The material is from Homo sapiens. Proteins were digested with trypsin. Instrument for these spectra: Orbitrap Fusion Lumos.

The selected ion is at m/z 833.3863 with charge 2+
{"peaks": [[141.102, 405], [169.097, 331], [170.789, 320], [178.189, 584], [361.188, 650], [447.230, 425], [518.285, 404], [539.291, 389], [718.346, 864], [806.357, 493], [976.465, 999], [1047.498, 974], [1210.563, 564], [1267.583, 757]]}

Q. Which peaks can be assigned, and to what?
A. int(PA-CO) at 141.102; int(PA) at 169.097; y3 at 447.230; y13++ at 718.346; y6 at 806.357; y8 at 976.465; y9 at 1047.498; y10 at 1210.563; y11 at 1267.583

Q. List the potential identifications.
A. ETPAGYAGLC[Carbamidomethyl]QAHYK
Assignment confidence: high, 99%